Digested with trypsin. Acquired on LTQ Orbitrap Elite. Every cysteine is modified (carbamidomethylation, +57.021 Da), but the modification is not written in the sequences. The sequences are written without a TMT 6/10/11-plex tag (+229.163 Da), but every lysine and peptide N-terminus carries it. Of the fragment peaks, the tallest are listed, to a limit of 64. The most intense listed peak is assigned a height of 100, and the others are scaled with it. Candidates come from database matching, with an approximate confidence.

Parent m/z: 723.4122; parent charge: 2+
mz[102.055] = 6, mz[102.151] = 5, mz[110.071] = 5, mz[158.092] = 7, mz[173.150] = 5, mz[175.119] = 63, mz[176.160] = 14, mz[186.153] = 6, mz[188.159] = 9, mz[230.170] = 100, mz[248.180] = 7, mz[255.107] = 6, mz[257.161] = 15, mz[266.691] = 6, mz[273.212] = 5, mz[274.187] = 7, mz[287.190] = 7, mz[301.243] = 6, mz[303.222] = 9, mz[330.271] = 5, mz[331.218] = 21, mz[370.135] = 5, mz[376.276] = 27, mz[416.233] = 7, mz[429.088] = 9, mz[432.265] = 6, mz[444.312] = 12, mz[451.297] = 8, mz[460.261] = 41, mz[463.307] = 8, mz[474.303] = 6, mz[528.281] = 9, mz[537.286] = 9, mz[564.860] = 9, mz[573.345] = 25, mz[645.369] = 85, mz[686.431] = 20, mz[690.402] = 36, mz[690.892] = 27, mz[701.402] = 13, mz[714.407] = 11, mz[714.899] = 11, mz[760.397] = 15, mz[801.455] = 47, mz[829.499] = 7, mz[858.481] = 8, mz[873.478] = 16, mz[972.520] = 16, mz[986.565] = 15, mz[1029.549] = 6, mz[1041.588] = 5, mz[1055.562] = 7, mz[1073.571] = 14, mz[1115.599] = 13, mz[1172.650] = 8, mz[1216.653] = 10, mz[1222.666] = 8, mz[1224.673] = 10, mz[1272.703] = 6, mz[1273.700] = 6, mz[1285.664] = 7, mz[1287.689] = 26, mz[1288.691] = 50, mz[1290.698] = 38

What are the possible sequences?
TELIDGNTVVR
Est. probability: 99%
Competing matches: none found

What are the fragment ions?
y1	175.12
y2	274.19
y4	474.30
y6	645.37
y7	760.40
y8	873.48
y9	986.57
y10	1115.60
b1	331.22
b2	460.26
b3	573.35
b4	686.43
b5	801.46
b6	858.48
b7	972.52
b8	1073.57
b9	1172.65
y1-NH3	158.09
y2-NH3	257.16
b8-H2O	1055.56
a1	303.22
a2	432.27
parent-H2O^2+	714.41
parent-NH3^2+	714.90
imm(E)	102.06
tag ion	230.17